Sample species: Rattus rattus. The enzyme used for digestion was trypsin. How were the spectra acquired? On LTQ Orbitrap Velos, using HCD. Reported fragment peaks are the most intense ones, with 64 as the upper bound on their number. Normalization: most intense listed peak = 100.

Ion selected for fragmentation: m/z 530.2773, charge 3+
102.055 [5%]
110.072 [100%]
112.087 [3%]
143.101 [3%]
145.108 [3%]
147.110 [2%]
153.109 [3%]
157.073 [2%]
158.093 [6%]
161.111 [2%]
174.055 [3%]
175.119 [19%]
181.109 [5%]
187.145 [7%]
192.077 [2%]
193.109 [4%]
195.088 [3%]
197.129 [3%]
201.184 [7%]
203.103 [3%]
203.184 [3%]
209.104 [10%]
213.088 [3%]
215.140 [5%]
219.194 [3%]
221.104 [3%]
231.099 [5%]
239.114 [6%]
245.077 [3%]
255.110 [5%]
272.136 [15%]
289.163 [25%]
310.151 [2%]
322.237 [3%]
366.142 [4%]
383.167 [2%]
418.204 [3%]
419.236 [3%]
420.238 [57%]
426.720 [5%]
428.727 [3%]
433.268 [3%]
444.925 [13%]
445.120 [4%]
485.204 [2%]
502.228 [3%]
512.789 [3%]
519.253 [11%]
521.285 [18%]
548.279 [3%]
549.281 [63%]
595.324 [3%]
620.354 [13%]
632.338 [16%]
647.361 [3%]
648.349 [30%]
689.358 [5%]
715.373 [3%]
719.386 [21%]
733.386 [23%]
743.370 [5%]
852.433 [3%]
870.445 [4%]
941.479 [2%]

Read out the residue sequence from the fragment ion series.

Precursor m/z 530.2773 at 3+ works out to 1587.810 Da neutral mass.

y series, read from the C-terminus, beginning at water plus a proton (19.018):
y1 175.119: +156.101 = R
y2 289.163: +114.044 = N
y3 418.204: +129.041 = E
y4 519.253: +101.049 = T
y5 632.338: +113.085 = L/I
y6 733.386: +101.048 = T
y7 870.445: +137.059 = H
y8 941.479: +71.034 = A
The last y ion falls 647.34 short of MH+, which corresponds to a gap that this step does not resolve

b ladder from the N-terminus, baseline proton = 1.007:
b1 420.238: +419.231 = D with the terminal +304.21
b2 549.281: +129.043 = E
b3 648.349: +99.068 = V
b4 719.386: +71.037 = A

The peptide in the match is [+304.2054]-DEVAHTLTENR, at 1587.816 Da by calculation. Note that the steps do not separate L from I.

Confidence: very strong, 99%
Ions assigned:
102.055,immonium E
110.072,immonium H
112.087,immonium R-NH3
158.093,y1-NH3
175.119,y1
181.109,internal AH-CO
187.145,internal TL-CO
197.129,internal TL-H2O
203.103,internal TE-CO
209.104,internal AH
213.088,internal TE-H2O
215.140,internal TL
221.104,internal HT-H2O
231.099,internal TE
239.114,internal HT
272.136,y2-NH3
289.163,y2
310.151,internal AHT
418.204,y3
420.238,b1
426.720,y7-H2O++
428.727,b5++
502.228,y4-NH3
519.253,y4
521.285,a2
549.281,b2
620.354,a3
632.338,y5
648.349,b3
715.373,y6-H2O
719.386,b4
733.386,y6
852.433,y7-H2O
870.445,y7
941.479,y8